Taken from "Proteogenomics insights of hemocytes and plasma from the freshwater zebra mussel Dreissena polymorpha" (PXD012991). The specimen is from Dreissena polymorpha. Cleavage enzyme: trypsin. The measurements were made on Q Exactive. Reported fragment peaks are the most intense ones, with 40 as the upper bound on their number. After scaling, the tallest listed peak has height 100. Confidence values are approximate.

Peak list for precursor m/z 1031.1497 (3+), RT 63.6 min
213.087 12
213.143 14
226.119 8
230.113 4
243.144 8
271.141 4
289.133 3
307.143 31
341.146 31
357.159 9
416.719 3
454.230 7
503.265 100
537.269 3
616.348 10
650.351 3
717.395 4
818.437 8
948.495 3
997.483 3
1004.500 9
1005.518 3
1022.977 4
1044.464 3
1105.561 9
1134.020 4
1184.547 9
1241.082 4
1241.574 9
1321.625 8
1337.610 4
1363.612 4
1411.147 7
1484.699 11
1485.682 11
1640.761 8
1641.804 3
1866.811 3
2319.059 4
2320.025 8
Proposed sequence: GNVPDQLTLTC(cam)DHGVYSETGETTLPVC(cam)K
ID confidence: 0.99
Mods: carbamidomethylation on C11 and carbamidomethylation on C27
Calculated mass: 3090.4274 Da
Intensity explained: 78%
Bonds covered: 14 of 27
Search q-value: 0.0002
Protein match: Metalloendopeptidase (DPMN_149958, A0A9D4FCS7)
Protein positions: 485-512
Neutral mass: 3090.427 Da
Fragment matches:
213.087 12 int. PD
213.143 14 ?
226.119 8 ?
230.113 4 ?
243.144 8 a3
271.141 4 b3
289.133 3 y2-H2O
307.143 31 y2
341.146 31 int. PDQ
357.159 9 int. PVC(cam)
416.719 3 ?
454.230 7 int. PDQL
503.265 100 y4
537.269 3 ?
616.348 10 y5
650.351 3 ?
717.395 4 y6
818.437 8 y7
948.495 3 ?
997.483 3 ?
1004.500 9 y9
1005.518 3 ?
1022.977 4 ?
1044.464 3 b19++
1105.561 9 y10
1134.020 4 y20++
1184.547 9 y21++
1241.082 4 y22++
1241.574 9 y22++ isotope
1321.625 8 y12
1337.610 4 ?
1363.612 4 ?
1411.147 7 y25++
1484.699 11 y13
1485.682 11 ?
1640.761 8 y15
1641.804 3 ?
1866.811 3 ?
2319.059 4 ?
2320.025 8 ?